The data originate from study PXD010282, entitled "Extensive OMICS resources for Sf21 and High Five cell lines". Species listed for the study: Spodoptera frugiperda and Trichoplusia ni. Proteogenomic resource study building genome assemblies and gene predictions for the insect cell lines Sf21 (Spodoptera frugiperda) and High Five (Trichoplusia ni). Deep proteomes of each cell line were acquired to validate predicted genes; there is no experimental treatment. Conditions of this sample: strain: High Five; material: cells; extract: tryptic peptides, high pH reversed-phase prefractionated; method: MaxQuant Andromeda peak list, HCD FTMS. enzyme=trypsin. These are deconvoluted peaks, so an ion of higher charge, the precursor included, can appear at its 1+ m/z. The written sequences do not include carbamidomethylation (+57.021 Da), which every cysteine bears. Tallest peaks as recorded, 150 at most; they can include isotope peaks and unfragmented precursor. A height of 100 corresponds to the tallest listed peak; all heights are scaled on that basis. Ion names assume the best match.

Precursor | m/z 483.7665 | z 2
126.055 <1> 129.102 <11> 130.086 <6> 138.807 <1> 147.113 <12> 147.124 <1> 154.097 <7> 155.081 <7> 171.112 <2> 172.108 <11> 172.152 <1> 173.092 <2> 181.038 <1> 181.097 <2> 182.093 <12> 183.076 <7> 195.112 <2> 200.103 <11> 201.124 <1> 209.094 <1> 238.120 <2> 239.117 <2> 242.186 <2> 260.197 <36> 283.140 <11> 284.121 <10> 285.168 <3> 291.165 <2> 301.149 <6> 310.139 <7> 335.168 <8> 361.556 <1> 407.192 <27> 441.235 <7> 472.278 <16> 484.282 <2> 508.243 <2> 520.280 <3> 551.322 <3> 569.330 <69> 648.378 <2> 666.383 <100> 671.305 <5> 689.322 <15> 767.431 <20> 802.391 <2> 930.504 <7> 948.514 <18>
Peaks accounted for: 147.113 -> y1 +K; 260.197 -> y2 +L; 472.278 -> y4 +PD; 569.330 -> y5 +P; 285.168 -> y5^2+; 666.383 -> y6 +P; 767.431 -> y7 +T; 200.103 -> b2 +QA; 301.149 -> b3 +T; 129.102 -> y1-H2O; 130.086 -> y1-NH3; 242.186 -> y2-H2O; 551.322 -> y5-H2O; 648.378 -> y6-H2O; 182.093 -> b2-H2O; 183.076 -> b2-NH3; 283.140 -> b3-H2O; 284.121 -> b3-NH3; 689.322 -> b7-H2O; 172.108 -> a2; 155.081 -> int. AT-H2O; 173.092 -> int. AT; 195.112 -> int. PP; 310.139 -> int. PPD; 407.192 -> int. PPPD; 520.280 -> int. PPPDL
Call: QATPPPDLK
Probability: 0.99
Also possible: none found
Formula: C43H71N11O14; Error: +0.3 ppm; Explained intensity: 84%; Bond coverage: 6 of 8; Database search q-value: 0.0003; Species: Trichoplusia ni; Stretches of unproven order: Q1-A2, P6-D7